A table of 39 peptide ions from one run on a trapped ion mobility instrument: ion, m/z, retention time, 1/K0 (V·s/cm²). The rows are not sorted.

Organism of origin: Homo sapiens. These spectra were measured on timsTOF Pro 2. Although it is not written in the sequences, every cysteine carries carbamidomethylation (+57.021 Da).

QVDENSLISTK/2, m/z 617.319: 46.4 min, 1/K0 0.973
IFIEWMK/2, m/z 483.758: 76.6 min, 1/K0 0.834
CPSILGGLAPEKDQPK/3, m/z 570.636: 58.0 min, 1/K0 0.946
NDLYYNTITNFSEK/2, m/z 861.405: 70.5 min, 1/K0 1.091
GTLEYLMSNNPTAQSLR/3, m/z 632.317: 74.9 min, 1/K0 0.885
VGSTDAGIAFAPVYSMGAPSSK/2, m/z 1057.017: 78.4 min, 1/K0 1.212
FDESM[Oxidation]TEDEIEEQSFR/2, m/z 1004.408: 64.7 min, 1/K0 1.152
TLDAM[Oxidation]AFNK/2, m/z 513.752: 42.6 min, 1/K0 0.860
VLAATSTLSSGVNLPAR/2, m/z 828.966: 66.4 min, 1/K0 1.096
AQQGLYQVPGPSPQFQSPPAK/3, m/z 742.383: 65.6 min, 1/K0 0.927
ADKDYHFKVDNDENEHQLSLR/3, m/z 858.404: 46.1 min, 1/K0 0.975
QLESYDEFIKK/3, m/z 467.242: 55.3 min, 1/K0 0.784
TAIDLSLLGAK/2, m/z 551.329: 75.8 min, 1/K0 0.905
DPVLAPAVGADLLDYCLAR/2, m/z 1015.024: 97.6 min, 1/K0 1.212
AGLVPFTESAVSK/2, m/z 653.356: 65.8 min, 1/K0 0.981
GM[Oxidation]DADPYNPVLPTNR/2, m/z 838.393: 58.2 min, 1/K0 1.036
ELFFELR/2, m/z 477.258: 77.5 min, 1/K0 0.874
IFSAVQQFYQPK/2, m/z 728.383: 69.2 min, 1/K0 1.038
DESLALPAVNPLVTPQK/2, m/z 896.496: 84.7 min, 1/K0 1.095
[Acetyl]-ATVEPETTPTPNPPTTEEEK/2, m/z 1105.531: 59.6 min, 1/K0 1.251
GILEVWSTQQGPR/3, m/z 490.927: 70.9 min, 1/K0 0.817
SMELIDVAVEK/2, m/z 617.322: 70.3 min, 1/K0 0.943
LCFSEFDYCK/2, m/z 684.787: 67.9 min, 1/K0 0.970
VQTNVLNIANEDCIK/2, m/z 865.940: 67.0 min, 1/K0 1.098
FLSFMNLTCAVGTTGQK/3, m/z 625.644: 88.2 min, 1/K0 0.905
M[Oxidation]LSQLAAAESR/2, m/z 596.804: 42.0 min, 1/K0 0.924
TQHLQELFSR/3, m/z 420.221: 49.7 min, 1/K0 0.794
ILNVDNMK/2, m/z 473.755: 47.8 min, 1/K0 0.851
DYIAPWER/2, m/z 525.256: 62.5 min, 1/K0 0.865
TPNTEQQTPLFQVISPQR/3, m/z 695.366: 76.2 min, 1/K0 0.957
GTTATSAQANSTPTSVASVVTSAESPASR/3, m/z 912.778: 65.5 min, 1/K0 1.131
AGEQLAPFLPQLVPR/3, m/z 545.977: 91.2 min, 1/K0 0.868
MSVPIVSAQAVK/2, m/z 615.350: 62.3 min, 1/K0 0.943
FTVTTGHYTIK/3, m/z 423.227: 48.6 min, 1/K0 0.776
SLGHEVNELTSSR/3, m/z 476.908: 43.4 min, 1/K0 0.779
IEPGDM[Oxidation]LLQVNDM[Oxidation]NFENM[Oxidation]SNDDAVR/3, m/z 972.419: 74.8 min, 1/K0 1.028
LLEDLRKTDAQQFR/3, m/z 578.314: 65.3 min, 1/K0 0.878
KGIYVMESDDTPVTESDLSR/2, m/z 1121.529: 62.8 min, 1/K0 1.254
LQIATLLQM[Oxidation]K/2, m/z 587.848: 72.1 min, 1/K0 0.937